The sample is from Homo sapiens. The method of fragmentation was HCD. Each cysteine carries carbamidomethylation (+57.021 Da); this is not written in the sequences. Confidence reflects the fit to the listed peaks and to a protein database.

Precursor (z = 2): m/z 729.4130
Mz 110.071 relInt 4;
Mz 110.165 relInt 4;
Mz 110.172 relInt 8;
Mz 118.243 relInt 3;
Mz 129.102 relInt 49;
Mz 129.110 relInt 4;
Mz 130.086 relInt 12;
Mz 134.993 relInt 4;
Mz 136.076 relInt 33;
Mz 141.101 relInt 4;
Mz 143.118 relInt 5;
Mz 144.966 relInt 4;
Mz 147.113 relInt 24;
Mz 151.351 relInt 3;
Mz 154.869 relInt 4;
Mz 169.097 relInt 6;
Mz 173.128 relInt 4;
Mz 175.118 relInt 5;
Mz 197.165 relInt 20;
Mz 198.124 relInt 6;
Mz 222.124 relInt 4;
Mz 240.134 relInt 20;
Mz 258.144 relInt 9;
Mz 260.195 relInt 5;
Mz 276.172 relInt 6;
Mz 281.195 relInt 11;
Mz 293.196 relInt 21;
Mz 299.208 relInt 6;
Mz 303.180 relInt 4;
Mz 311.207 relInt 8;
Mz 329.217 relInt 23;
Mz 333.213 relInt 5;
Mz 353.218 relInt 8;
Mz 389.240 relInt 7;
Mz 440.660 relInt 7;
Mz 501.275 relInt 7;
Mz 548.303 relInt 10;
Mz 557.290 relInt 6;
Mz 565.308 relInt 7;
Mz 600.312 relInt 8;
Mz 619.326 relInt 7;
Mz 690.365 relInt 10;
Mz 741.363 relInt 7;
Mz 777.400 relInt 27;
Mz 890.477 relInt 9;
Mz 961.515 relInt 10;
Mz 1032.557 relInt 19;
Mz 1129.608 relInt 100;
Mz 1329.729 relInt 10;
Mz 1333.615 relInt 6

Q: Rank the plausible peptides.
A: KSLPAALSATEIEK 0.99

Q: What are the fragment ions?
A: y1-H2O 129.102 | y1-NH3 130.086 | internal PA-CO 141.101 | y1 147.113 | internal PA 169.097 | b2-H2O 198.124 | internal PAA 240.134 | y2-H2O 258.144 | b3-H2O 311.207 | b3 329.217 | internal LPAA 353.218 | y3 389.240 | y11++ 565.308 | y5 619.326 | y6 690.365 | y7 777.400 | y8 890.477 | y9 961.515 | y10 1032.557 | y11 1129.608 | y13 1329.729

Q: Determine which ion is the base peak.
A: m/z 1129.608 is assigned as y11, that is, the last 11 residues (PAALSATEIEK), charge 1+.

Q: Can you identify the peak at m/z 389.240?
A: The peak at m/z 389.240 is y3: the last 3 residues (IEK), charge 1+.

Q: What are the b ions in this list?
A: b3.